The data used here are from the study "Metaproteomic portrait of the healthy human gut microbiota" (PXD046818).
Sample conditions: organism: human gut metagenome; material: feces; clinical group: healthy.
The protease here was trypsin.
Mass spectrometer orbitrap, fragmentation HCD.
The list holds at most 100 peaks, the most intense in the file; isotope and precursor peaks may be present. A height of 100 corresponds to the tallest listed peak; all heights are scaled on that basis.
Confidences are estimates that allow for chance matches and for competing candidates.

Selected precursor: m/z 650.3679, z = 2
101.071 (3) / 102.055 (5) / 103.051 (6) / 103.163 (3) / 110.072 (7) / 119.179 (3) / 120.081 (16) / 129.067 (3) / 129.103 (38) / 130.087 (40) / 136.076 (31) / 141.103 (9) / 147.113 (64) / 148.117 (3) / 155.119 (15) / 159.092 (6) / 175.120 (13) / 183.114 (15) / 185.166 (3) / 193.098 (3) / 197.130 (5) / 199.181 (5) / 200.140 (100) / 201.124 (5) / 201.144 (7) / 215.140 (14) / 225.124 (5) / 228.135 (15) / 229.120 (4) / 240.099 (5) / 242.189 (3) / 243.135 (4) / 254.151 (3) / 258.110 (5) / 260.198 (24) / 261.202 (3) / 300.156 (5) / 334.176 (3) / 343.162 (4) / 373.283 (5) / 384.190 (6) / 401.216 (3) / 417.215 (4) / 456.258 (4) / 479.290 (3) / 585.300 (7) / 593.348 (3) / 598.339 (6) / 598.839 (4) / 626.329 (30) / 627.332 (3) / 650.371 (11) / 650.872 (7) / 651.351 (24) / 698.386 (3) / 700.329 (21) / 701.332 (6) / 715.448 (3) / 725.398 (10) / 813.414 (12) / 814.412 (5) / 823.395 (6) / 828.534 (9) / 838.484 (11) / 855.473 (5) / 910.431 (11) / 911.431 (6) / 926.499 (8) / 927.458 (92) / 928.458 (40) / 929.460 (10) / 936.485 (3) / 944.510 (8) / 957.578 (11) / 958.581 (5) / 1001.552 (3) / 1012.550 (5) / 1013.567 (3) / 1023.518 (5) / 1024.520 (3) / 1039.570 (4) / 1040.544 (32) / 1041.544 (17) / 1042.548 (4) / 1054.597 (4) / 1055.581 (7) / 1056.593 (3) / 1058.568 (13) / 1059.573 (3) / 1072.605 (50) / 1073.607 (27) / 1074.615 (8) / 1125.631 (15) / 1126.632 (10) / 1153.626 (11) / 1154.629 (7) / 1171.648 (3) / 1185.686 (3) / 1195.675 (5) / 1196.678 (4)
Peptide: NIDELRADILK (confidence 99%)
Mods: none
Formula: C56H98N16O19
Calculated monoisotopic mass: 1298.7194 Da
Error: +1.4 ppm
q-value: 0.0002
Neutral mass: 1298.721 Da
Assigned peaks: imm. E (102.055), y1-18 (129.103), y1-17 (130.087), y1 (147.113), y1 iso1 (148.117), a2 (200.140), int ID-28 (201.124), a2 iso1 (201.144), int EL-28 (215.140), int EL-18 (225.124), b2 (228.135), int ID (229.120), y2-18 (242.189), int EL (243.135), y2 (260.198), y2 iso1 (261.202), int ADI (300.156), b3 (343.162), y3 (373.283), int LRAD (456.258), y8^2 (479.290), y10^2 (593.348), precursor^2 (650.371), precursor^2 iso1 (650.872), y6 (715.448), y7 (828.534), b8-17 (910.431), b8-17 iso1 (911.431), b8 (927.458), b8 iso1 (928.458), b8 iso2 (929.460), y8 (957.578), y8 iso1 (958.581), a9 (1012.550), b9-17 (1023.518), b9-17 iso1 (1024.520), b9 (1040.544), b9 iso1 (1041.544), b9 iso2 (1042.548), y9-18 (1054.597), y9-17 (1055.581), y9-17 iso1 (1056.593), y9 (1072.605), y9 iso1 (1073.607), y9 iso2 (1074.615), a10 (1125.631), a10 iso1 (1126.632), b10 (1153.626), b10 iso1 (1154.629), y10 (1185.686)